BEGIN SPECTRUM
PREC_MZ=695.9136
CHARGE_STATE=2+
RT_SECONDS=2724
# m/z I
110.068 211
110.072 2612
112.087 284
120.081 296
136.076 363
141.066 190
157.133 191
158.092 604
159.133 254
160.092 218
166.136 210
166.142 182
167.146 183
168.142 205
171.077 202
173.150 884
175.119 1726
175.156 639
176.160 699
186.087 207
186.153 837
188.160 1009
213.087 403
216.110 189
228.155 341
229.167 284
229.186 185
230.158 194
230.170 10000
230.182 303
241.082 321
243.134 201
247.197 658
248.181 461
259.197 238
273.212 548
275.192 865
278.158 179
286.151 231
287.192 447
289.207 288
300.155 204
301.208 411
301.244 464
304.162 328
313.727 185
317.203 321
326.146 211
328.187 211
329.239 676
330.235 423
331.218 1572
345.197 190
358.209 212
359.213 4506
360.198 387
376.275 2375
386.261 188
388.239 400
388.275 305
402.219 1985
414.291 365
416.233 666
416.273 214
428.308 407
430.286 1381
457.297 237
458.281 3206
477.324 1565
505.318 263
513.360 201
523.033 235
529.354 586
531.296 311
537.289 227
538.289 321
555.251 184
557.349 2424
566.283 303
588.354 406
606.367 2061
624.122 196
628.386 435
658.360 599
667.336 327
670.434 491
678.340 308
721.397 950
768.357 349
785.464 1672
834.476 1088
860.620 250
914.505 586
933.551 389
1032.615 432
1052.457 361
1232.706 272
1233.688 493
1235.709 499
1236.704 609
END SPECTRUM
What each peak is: 230.170: cleaved tag; 328.187: int(VLD); 331.218: a1+; 359.213: b1+; 376.275: y1+; 430.286: a2+; 458.281: b2+; 477.324: y2+; 529.354: a3+; 557.349: b3+; 588.354: y3-H2O+; 606.367: y3+; 670.434: b4+; 721.397: y4+; 785.464: b5+; 834.476: y5+; 914.505: b6+; 933.551: y6+; 1032.615: y7+
Call: [TMT6plex]-EVVLDETK[TMT6plex] 0.99
Mods: a TMT 6/10/11-plex tag on the N-terminus and a TMT 6/10/11-plex tag on K8 | Formula: C56[13C]8H109N11[15N]2O20 | Theoretical neutral mass: 1389.8121 Da | Mass error: +0.4 ppm | Bonds covered: 7 of 7 | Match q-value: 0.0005 | Protein match: protein disulfide-isomerase (KIW84_064444, A0A9D4WBQ9) | Residues: 157-164 | Taxon: Pisum sativum | Order not fixed by the main ion series: none

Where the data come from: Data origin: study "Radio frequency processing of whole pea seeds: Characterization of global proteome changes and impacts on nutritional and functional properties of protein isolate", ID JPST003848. Sample organism: Lathyrus oleraceus subsp. oleraceus. Conditions of this sample: material: seed protein isolate. Digestion of the proteins employed trypsin. Instrument: Q Exactive (fragmentation by HCD).